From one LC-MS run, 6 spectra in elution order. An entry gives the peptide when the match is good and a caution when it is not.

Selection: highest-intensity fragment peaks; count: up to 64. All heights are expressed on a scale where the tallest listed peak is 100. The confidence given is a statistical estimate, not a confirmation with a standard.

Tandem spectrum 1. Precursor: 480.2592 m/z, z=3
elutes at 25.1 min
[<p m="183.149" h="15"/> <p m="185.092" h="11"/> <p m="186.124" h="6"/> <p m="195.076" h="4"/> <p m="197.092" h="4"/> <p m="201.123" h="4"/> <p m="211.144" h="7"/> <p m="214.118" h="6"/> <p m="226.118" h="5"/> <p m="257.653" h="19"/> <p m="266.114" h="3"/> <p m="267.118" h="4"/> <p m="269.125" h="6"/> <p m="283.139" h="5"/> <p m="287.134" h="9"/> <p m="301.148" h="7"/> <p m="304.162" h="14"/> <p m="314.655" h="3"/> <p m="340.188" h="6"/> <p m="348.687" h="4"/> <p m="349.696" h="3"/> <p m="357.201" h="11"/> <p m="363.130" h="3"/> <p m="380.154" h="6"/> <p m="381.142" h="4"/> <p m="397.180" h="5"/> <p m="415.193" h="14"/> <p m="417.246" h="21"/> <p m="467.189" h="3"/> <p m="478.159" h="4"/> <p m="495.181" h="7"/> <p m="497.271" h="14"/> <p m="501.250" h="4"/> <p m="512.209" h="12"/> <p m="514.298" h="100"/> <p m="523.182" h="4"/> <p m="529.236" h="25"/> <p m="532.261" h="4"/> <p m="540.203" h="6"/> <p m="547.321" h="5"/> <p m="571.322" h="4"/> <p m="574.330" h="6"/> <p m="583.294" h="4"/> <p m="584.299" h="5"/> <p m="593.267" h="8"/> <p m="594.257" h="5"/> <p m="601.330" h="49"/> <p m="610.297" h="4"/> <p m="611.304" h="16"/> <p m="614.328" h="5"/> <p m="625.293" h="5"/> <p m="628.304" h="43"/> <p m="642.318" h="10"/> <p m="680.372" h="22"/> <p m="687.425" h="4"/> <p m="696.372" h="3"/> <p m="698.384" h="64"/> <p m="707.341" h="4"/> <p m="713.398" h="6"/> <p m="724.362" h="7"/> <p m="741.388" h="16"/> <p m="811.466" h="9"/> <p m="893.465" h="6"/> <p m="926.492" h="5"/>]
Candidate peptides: {"VNNK(+57.02)DLPSPIER": "65%", "(+57.02)-VNNKDLPSPIER": "10%", "other": "25%"}
Matched peaks, assuming the first:
m/z 183.15: int(LP-CO)
m/z 185.09: int(PS)
m/z 186.12: a2
m/z 197.09: b2-NH3
m/z 211.14: int(LP)
m/z 214.12: b2
m/z 257.65: y4^2+
m/z 287.13: y2-NH3
m/z 301.15: int(K(+57.02)D)
m/z 304.16: y2
m/z 314.66: b5^2+
m/z 340.19: int(PIE)
m/z 349.70: y6^2+
m/z 415.19: int(NK(+57.02)D)
m/z 417.25: y3
m/z 497.27: y4-NH3
m/z 514.30: y4
m/z 529.24: int(NNK(+57.02)D)
m/z 584.30: y5-NH3
m/z 601.33: y5
m/z 610.30: b5-H2O
m/z 628.30: b5
m/z 680.37: y6-H2O
m/z 698.38: y6
m/z 713.40: a6
m/z 724.36: b6-NH3
m/z 741.39: b6
m/z 811.47: y7
m/z 926.49: y8

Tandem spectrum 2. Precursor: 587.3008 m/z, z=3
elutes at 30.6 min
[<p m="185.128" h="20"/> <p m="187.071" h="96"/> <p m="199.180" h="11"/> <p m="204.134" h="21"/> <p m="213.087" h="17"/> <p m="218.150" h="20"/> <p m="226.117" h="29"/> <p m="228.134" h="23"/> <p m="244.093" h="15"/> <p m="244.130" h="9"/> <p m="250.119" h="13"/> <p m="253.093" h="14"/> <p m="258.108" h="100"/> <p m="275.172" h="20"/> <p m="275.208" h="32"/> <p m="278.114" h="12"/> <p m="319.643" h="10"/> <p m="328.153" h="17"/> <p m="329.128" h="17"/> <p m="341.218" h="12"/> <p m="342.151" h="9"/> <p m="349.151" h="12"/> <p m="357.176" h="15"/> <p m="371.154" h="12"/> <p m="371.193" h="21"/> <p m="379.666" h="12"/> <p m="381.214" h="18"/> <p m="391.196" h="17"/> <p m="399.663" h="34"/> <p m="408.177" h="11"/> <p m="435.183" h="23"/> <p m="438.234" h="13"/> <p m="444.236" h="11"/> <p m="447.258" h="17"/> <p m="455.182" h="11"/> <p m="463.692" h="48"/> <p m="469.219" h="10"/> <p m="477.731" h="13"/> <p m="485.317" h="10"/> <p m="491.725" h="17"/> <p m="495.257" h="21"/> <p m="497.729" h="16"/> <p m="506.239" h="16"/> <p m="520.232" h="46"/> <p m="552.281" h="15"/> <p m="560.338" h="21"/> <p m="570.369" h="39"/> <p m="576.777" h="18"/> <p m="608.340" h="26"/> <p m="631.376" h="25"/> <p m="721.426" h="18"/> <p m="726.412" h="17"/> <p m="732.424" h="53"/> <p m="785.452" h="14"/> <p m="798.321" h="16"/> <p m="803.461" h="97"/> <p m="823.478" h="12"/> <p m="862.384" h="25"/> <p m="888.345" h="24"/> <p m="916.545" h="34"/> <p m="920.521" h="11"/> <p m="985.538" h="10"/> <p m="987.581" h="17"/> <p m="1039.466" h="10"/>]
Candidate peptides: {"C(+57.02)K(+57.02)AEHDQLLLNYAK": "60%", "(+57.02)-C(+57.02)KAEHDQLLLNYAK": "10%", "other": "30%"}
Matched peaks, assuming the first:
m/z 218.15: y2
m/z 329.13: b2-NH3
m/z 341.22: int(LLN)
m/z 342.15: b5^2+
m/z 349.15: int(NYA)
m/z 357.18: int(DQL)
m/z 381.21: y3
m/z 391.20: int(LNY)
m/z 399.66: b6^2+
m/z 455.18: b7-NH3^2+
m/z 463.69: b7^2+
m/z 495.26: y4
m/z 520.23: b8^2+
m/z 576.78: b9^2+
m/z 608.34: y5
m/z 721.43: y6
m/z 798.32: b6
m/z 1039.47: b8

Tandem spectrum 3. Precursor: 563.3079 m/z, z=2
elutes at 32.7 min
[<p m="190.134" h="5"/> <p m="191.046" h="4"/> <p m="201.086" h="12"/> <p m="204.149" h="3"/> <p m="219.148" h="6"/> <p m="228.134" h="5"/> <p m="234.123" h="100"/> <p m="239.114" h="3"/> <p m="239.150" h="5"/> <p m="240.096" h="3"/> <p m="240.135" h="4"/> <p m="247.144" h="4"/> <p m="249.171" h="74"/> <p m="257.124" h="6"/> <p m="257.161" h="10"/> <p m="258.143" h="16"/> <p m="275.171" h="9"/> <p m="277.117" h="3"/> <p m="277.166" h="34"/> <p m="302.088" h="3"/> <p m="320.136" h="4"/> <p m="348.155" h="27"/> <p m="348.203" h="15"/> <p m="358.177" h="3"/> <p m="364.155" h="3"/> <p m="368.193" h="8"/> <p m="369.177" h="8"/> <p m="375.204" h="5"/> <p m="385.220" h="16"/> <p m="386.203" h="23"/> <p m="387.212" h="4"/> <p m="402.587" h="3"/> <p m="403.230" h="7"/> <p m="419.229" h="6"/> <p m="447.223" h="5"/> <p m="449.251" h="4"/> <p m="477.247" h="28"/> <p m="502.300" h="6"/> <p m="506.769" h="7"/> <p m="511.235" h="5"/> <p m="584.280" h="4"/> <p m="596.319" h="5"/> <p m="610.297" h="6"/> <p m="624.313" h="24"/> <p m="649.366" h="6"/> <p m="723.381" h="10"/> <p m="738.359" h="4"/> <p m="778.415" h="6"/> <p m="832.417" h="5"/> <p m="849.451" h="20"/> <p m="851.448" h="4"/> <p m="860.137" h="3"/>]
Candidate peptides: {"(+26.02)-IHAEFVQQK": "85%", "other": "15%"}
PTMs: an acetaldehyde adduct on the N-terminus; Calculated monoisotopic mass: 1124.5978 Da; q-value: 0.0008; Source protein: E3 ubiquitin-protein ligase TRIM21 (TRIM21, P19474); Protein positions: 178-186; Taxon: Homo sapiens; Stretches of unproven order: I1-H2, Q8-K9
Matched peaks:
m/z 201.09: int(AE)
m/z 219.15: int(FV-CO)
m/z 228.13: int(VQ)
m/z 247.14: int(FV)
m/z 249.17: a2
m/z 257.12: int(QQ)
m/z 257.16: y2-H2O
m/z 258.14: y2-NH3
m/z 275.17: y2
m/z 277.12: int(EF)
m/z 277.17: b2
m/z 348.16: int(AEF)
m/z 348.20: b3
m/z 375.20: int(FVQ)
m/z 385.22: y3-H2O
m/z 386.20: y3-NH3
m/z 403.23: y3
m/z 447.22: int(AEFV)
m/z 449.25: a4
m/z 477.25: b4
m/z 502.30: y4
m/z 596.32: a5
m/z 624.31: b5
m/z 649.37: y5
m/z 723.38: b6
m/z 778.42: y6
m/z 832.42: y7-NH3
m/z 849.45: y7
m/z 851.45: b7

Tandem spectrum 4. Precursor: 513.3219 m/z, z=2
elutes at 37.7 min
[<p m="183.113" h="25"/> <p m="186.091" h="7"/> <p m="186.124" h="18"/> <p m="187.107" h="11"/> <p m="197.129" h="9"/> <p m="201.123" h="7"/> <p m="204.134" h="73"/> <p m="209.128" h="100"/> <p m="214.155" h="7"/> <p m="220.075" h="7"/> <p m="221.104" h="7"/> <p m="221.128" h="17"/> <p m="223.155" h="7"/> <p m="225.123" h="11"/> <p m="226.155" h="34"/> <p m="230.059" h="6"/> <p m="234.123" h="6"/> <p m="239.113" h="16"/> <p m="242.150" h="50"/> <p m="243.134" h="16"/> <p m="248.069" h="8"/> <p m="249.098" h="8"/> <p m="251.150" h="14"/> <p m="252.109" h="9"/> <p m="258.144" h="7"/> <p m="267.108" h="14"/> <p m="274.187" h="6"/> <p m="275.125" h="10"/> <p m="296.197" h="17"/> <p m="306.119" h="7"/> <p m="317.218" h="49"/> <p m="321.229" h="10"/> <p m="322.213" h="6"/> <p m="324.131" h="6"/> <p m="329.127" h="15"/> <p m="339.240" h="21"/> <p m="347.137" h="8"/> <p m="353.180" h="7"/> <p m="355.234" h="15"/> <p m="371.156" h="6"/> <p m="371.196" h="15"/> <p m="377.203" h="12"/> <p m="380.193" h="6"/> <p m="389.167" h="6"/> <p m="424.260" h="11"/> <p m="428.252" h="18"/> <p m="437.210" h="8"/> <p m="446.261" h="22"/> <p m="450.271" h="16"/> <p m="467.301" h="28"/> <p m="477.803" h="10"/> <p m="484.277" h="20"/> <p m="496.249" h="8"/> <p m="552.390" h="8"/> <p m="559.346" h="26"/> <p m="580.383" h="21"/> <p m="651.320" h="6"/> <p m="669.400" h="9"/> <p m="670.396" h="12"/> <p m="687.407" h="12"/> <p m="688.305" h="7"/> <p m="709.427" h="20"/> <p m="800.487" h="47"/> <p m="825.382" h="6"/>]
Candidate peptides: {"(+26.02)-AKLQIELGK": "90%"}
PTMs: an acetaldehyde adduct on the N-terminus; Calculated monoisotopic mass: 1024.6281 Da; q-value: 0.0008; Source protein: Lamin-B1 (LMNB1, P20700); Protein positions: 101-109; Taxon: Homo sapiens; Stretches of unproven order: A1-K2, G8-K9
Matched peaks:
m/z 186.12: y2-H2O
m/z 187.11: y2-NH3
m/z 204.13: y2
m/z 209.13: b2-NH3
m/z 214.16: int(LQ-CO)
m/z 225.12: int(IE-H2O)
m/z 226.16: b2
m/z 242.15: int(LQ)
m/z 243.13: int(IE)
m/z 317.22: y3
m/z 321.23: b3-H2O
m/z 322.21: b3-NH3
m/z 339.24: b3
m/z 353.18: int(QIE-H2O)
m/z 355.23: int(LQI)
m/z 371.20: int(QIE)
m/z 428.25: y4-H2O
m/z 446.26: y4
m/z 450.27: b4-NH3
m/z 467.30: b4
m/z 484.28: int(LQIE)
m/z 552.39: a5
m/z 559.35: y5
m/z 580.38: b5
m/z 669.40: y6-H2O
m/z 687.41: y6
m/z 709.43: b6
m/z 800.49: y7

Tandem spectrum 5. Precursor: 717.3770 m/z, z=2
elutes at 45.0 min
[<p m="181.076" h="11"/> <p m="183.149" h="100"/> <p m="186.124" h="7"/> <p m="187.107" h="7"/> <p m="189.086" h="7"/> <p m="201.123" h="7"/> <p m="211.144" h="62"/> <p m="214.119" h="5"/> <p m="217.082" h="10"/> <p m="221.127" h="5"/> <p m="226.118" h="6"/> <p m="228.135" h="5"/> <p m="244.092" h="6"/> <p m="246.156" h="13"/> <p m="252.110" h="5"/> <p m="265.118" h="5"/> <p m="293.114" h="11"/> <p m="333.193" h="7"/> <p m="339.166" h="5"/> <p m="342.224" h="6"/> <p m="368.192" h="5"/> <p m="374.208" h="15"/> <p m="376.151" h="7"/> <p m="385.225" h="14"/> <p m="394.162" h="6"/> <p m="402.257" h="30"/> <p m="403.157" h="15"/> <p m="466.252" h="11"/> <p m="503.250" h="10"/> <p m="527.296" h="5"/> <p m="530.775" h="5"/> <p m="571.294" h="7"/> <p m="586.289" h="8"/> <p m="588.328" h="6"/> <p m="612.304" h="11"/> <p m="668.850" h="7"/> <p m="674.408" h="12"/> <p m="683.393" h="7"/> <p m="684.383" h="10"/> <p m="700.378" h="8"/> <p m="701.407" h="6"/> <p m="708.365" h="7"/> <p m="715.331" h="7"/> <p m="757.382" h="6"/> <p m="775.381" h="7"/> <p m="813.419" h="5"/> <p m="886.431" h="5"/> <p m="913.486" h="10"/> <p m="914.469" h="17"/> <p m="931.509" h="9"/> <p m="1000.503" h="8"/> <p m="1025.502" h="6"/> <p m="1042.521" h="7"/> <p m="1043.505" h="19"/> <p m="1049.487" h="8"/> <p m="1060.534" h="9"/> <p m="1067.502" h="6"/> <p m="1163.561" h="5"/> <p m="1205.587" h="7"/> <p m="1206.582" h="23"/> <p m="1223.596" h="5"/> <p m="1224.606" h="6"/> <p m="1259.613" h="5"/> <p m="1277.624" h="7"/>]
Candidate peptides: {"(+26.02)-ALYETELADARR": "90%"}
PTMs: an acetaldehyde adduct on the N-terminus; Calculated monoisotopic mass: 1432.7310 Da; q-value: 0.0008; Source protein: Lamin-B1 (LMNB1, P20700); Protein positions: 80-91; Taxon: Homo sapiens; Stretches of unproven order: T5-E6, A8-D9, A10-R11
Matched peaks:
m/z 183.15: a2
m/z 211.14: b2
m/z 265.12: int(YE-CO)
m/z 293.11: int(YE)
m/z 374.21: b3
m/z 376.15: int(YET-H2O)
m/z 385.23: y3-NH3
m/z 394.16: int(YET)
m/z 402.26: y3
m/z 466.25: y8^2+
m/z 503.25: b4
m/z 530.78: y9^2+
m/z 571.29: y5-NH3
m/z 586.29: b5-H2O
m/z 588.33: y5
m/z 612.30: y10^2+
m/z 668.85: y11^2+
m/z 683.39: y6-H2O
m/z 684.38: y6-NH3
m/z 701.41: y6
m/z 708.37: p-H2O^2+
m/z 715.33: b6-H2O
m/z 813.42: y7-NH3
m/z 913.49: y8-H2O
m/z 914.47: y8-NH3
m/z 931.51: y8
m/z 1042.52: y9-H2O
m/z 1043.51: y9-NH3
m/z 1060.53: y9
m/z 1205.59: y10-H2O
m/z 1206.58: y10-NH3
m/z 1223.60: y10
m/z 1224.61: y10 13C
m/z 1259.61: b11

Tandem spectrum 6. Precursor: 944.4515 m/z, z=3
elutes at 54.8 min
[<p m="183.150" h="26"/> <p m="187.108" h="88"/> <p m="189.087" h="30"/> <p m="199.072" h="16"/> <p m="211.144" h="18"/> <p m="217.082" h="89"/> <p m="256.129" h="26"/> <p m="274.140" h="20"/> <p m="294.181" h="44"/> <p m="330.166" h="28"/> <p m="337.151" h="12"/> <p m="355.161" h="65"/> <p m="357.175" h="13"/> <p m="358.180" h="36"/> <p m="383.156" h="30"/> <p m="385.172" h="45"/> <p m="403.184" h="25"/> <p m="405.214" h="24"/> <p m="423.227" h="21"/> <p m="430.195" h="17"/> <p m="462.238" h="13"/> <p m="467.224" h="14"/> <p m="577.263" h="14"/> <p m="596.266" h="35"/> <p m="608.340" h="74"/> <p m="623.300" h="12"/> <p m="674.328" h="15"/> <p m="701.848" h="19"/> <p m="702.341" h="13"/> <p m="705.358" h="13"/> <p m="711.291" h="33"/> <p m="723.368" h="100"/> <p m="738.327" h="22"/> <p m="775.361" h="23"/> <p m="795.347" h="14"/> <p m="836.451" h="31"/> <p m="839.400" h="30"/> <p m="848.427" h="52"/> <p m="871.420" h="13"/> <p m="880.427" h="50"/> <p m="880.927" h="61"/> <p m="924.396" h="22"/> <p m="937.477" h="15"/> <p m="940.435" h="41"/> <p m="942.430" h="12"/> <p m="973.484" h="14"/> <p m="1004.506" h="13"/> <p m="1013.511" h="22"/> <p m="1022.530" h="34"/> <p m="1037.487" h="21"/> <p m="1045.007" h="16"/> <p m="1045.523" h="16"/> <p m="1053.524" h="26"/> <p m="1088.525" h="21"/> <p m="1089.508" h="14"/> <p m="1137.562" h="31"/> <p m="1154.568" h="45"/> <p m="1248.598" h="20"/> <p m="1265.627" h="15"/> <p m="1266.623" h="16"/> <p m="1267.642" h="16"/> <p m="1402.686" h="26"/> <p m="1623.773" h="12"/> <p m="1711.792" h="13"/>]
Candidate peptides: {"QHC(+57.02)AYTIAKYGMSMYVLGMAEEFK as its M+3 isotope": "50%", "other": "50%"}
Matched peaks:
m/z 294.18: y2
m/z 405.21: y3-H2O
m/z 423.23: y3
m/z 623.30: y5
m/z 942.43: y16^2+

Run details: Digestion of the proteins employed trypsin. The mass spectrometer used was Q Exactive, with HCD as the fragmentation method.